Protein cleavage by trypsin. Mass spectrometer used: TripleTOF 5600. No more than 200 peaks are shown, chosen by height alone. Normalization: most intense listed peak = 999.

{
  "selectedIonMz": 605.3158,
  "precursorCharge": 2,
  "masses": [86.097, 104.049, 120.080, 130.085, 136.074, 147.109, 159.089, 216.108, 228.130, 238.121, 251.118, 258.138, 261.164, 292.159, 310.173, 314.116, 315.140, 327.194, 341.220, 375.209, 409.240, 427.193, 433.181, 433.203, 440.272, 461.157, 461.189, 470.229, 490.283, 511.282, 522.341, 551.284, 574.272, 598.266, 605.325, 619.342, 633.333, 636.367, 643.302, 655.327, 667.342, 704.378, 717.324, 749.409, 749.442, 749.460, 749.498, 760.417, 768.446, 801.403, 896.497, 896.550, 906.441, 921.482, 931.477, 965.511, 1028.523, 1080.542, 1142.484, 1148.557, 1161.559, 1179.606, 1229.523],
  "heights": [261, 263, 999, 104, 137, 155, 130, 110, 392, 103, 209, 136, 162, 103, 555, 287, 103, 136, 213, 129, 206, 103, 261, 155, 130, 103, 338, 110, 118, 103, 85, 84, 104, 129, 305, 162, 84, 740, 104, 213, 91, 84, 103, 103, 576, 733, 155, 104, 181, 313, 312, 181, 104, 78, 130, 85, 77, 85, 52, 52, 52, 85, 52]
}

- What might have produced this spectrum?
  (pyro)-QAMFLNLVYK [confident, 99%]

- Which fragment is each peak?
  86.097,Imm-L/I
120.080,Imm-F
130.085,y1-NH3
136.074,Imm-Y
310.173,y2
314.116,b3
341.220,internal LNL
409.240,y3
461.189,b4
574.272,b5
605.325,precursor²⁺
619.342,y5-NH3
636.367,y5
749.460,y6
801.403,b7

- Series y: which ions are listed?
  y2, y3, y5 and y6.

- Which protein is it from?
  CCAAT/enhancer-binding protein zeta (CEBPZ, Q03701), residues 563 to 572.

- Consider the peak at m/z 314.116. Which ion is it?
  Peak at m/z 314.116, assigned b3: the first 3 residues (QAM), charge 1+.

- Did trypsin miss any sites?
  No site was missed.